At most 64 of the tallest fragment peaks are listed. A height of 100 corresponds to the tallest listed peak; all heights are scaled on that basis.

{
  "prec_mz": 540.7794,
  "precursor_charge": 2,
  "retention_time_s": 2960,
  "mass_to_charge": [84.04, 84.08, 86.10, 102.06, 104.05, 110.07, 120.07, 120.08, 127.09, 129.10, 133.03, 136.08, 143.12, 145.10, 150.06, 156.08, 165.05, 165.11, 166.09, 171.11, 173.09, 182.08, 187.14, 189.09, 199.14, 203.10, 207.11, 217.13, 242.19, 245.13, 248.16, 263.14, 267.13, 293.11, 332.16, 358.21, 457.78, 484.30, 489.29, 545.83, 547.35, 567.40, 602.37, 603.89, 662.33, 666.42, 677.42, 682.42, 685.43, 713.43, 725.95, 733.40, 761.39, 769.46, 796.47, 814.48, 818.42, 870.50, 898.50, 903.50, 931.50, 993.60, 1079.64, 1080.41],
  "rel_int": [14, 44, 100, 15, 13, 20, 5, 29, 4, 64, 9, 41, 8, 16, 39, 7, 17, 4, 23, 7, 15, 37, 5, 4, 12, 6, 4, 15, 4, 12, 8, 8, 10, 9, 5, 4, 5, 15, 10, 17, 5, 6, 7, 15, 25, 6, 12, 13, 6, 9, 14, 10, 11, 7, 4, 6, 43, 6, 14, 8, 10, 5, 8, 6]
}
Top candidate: RVYENVGLM (likely, 65%) / NYQQKVGIM (long shot, 30%)
More than one peptide fits the precursor and some of the fragments.
Ions assigned (best match): 150.06 -> y1; 263.14 -> y2; 662.33 -> b5; 761.39 -> b6; 818.42 -> b7; 931.50 -> b8; 733.40 -> a6; 903.50 -> a8; 84.04 -> imm. E-18; 86.10 -> imm. L/I; 102.06 -> imm. E; 104.05 -> imm. M; 136.08 -> imm. Y
Looks chimeric with: LARIIDSEY, charge 2, m/z 540.29; its peaks: 182.08 -> y1; 567.40 -> b5; 682.42 -> b6; 769.46 -> b7; 898.50 -> b8

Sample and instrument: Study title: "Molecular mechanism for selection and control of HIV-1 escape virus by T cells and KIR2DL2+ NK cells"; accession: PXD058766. The study's record names Homo sapiens and Human immunodeficiency virus 1. Recorded for this sample: strain: CD4.221-C*12:02; material: B lymphoblastoid cells; treatment: HIV-1 NL4-3 PolV472A infection; genotype: virus Pol V472A mutant; time: 3 days post infection; extract: HLA class I peptides (W6/32 immunoprecipitation); fraction: even fraction pool. There was no protease digestion in this experiment. Instrument: Q Exactive HF.